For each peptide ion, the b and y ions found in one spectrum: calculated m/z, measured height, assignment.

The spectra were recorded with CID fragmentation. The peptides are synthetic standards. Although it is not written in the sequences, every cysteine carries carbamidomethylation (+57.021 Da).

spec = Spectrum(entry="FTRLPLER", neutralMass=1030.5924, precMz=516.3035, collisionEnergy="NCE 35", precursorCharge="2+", peakList=[(175.119, 444, "y1"), (249.123, 68, "b2"), (257.653, 13, "y4^2"), (304.162, 40, "y2"), (308.184, 21, "b5^2"), (314.195, 20, "y5^2"), (392.245, 99, "y6^2"), (405.224, 338, "b3"), (417.246, 40, "y3"), (429.248, 27, "b7^2"), (442.769, 81, "y7^2"), (514.298, 5, "y4"), (518.309, 20, "b4"), (615.361, 20, "b5"), (627.382, 469, "y5"), (728.445, 282, "b6"), (783.484, 4, "y6"), (857.488, 999, "b7"), (884.531, 11, "y7")])

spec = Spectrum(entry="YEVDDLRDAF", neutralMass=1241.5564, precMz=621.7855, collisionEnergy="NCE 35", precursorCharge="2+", peakList=[(237.123, 57, "y2"), (293.113, 403, "b2"), (311.171, 14, "y5^2"), (352.150, 67, "y3"), (392.182, 98, "b3"), (426.198, 10, "y7^2"), (446.214, 5, "b7^2"), (503.727, 117, "b8^2"), (507.209, 106, "b4"), (508.251, 238, "y4"), (539.246, 999, "b9^2"), (622.235, 7, "b5"), (735.320, 33, "b6"), (736.362, 133, "y6"), (851.389, 358, "y7"), (891.421, 240, "b7"), (950.458, 640, "y8"), (1006.448, 135, "b8"), (1077.485, 329, "b9"), (1079.500, 38, "y9")])

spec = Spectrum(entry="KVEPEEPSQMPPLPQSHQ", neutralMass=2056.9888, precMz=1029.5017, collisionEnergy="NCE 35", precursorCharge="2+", peakList=[(357.213, 42, "b3"), (371.167, 20, "y3"), (454.266, 4, "b4"), (499.226, 5, "y4"), (578.271, 25, "b10^2"), (581.787, 3, "y10^2"), (583.309, 33, "b5"), (596.279, 352, "y5"), (625.303, 6, "y11^2"), (673.830, 18, "y12^2"), (675.324, 6, "b12^2"), (709.363, 26, "y6"), (712.351, 135, "b6"), (738.351, 17, "y13^2"), (780.392, 9, "b14^2"), (802.872, 8, "y14^2"), (806.416, 71, "y7"), (809.404, 11, "b7"), (844.422, 9, "b15^2"), (851.399, 172, "y15^2"), (896.436, 45, "b8"), (903.468, 999, "y8"), (915.920, 34, "y16^2"), (956.467, 321, "b17^2"), (965.454, 185, "y17^2"), (1034.509, 26, "y9"), (1155.535, 551, "b10"), (1162.567, 7, "y10"), (1249.599, 19, "y11"), (1252.588, 28, "b11"), (1346.652, 366, "y12"), (1349.641, 14, "b12"), (1462.725, 367, "b13"), (1475.695, 43, "y13"), (1559.777, 8, "b14"), (1604.737, 7, "y14"), (1687.836, 41, "b15"), (1701.790, 188, "y15"), (1774.868, 25, "b16"), (1830.833, 7, "y16"), (1911.927, 1, "b17"), (1929.901, 3, "y17")])

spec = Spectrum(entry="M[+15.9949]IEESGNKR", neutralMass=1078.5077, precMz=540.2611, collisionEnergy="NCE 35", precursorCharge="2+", peakList=[(175.119, 108, "y1"), (261.127, 100, "b2"), (303.214, 29, "y2"), (390.169, 255, "b3"), (410.201, 64, "y7^2"), (417.257, 36, "y3"), (466.743, 175, "y8^2"), (474.278, 154, "y4"), (519.212, 210, "b4"), (561.310, 677, "y5"), (606.244, 31, "b5"), (690.353, 441, "y6"), (777.308, 44, "b7"), (819.396, 999, "y7"), (905.403, 46, "b8")])

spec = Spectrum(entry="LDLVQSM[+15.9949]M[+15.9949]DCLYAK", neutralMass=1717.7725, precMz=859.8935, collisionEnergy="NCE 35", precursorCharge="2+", peakList=[(342.202, 188, "b3"), (381.213, 215, "y3"), (441.271, 153, "b4"), (458.699, 8, "y7^2"), (494.297, 65, "y4"), (532.216, 5, "y8^2"), (569.329, 142, "b5"), (575.732, 19, "y9^2"), (639.762, 164, "y10^2"), (654.328, 143, "y5"), (656.361, 38, "b6"), (689.296, 180, "y11^2"), (745.838, 252, "y12^2"), (769.355, 127, "y6"), (803.352, 63, "y13^2"), (803.397, 63, "b7"), (916.390, 170, "y7"), (950.432, 31, "b8"), (1063.426, 216, "y8"), (1065.459, 84, "b9"), (1150.458, 999, "y9"), (1225.490, 47, "b10"), (1278.516, 647, "y10"), (1338.574, 145, "b11"), (1377.585, 61, "y11"), (1490.669, 8, "y12"), (1501.637, 210, "b12"), (1572.674, 93, "b13"), (1605.696, 1, "y13")])

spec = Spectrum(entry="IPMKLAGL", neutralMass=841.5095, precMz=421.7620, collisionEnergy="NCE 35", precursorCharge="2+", peakList=[(132.102, 11, "y1"), (189.123, 9, "y2"), (211.144, 31, "b2"), (251.173, 1, "y5^2"), (260.160, 19, "y3"), (316.694, 14, "y6^2"), (327.704, 3, "b6^2"), (342.185, 19, "b3"), (356.215, 25, "b7^2"), (365.220, 999, "y7^2"), (373.245, 3, "y4"), (470.280, 5, "b4"), (501.340, 27, "y5"), (583.364, 13, "b5"), (632.380, 129, "y6"), (654.401, 15, "b6"), (711.422, 16, "b7"), (729.433, 162, "y7")])

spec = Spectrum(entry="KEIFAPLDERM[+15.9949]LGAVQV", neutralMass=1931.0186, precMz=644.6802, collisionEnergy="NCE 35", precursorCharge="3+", peakList=[(186.118, 1, "b3^2"), (246.145, 114, "y2"), (258.145, 2, "b2"), (259.652, 1, "b4^2"), (295.171, 1, "b5^2"), (343.697, 6, "b6^2"), (345.213, 52, "y3"), (371.229, 6, "b3"), (400.239, 5, "b7^2"), (416.250, 11, "y4"), (445.250, 4, "y8^2"), (457.753, 22, "b8^2"), (473.272, 29, "y5"), (509.771, 17, "y9^2"), (518.297, 8, "b4"), (586.356, 37, "y6"), (589.334, 22, "b5"), (600.325, 46, "b10^2"), (672.353, 13, "y12^2"), (673.842, 38, "b11^2"), (686.387, 5, "b6"), (707.872, 3, "y13^2"), (730.384, 220, "b12^2"), (733.391, 7, "y7"), (781.406, 10, "y14^2"), (794.414, 761, "b14^2"), (799.471, 9, "b7"), (837.948, 4, "y15^2"), (843.948, 999, "b15^2"), (889.492, 2, "y8"), (902.469, 13, "y16^2"), (907.977, 732, "b16^2"), (914.498, 18, "b8"), (1018.535, 2, "y9"), (1043.541, 4, "b9"), (1133.562, 2, "y10"), (1199.642, 1, "b10"), (1246.646, 1, "y11"), (1343.699, 1, "y12"), (1459.761, 1, "b12")])

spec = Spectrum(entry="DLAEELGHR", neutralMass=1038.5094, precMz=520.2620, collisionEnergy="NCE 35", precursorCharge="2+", peakList=[(175.119, 96, "y1"), (229.118, 377, "b2"), (300.155, 186, "b3"), (306.167, 22, "y5^2"), (312.178, 143, "y2"), (369.199, 598, "y3"), (406.206, 999, "y7^2"), (429.198, 112, "b4"), (433.206, 10, "b8^2"), (462.749, 488, "y8^2"), (482.283, 449, "y4"), (558.241, 151, "b5"), (611.326, 561, "y5"), (671.325, 99, "b6"), (728.346, 36, "b7"), (740.369, 651, "y6"), (811.406, 729, "y7"), (865.405, 107, "b8")])

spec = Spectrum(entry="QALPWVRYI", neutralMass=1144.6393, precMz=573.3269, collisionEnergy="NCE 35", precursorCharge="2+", peakList=[(200.103, 99, "b2"), (295.165, 126, "y2"), (313.187, 441, "b3"), (368.711, 9, "y5^2"), (417.237, 965, "y6^2"), (426.248, 46, "b7^2"), (451.266, 535, "y3"), (473.779, 193, "y7^2"), (509.298, 44, "y8^2"), (550.335, 288, "y4"), (596.319, 26, "b5"), (695.388, 67, "b6"), (736.414, 95, "y5"), (833.467, 999, "y6"), (851.489, 55, "b7"), (946.551, 102, "y7"), (1014.552, 133, "b8"), (1017.588, 7, "y8")])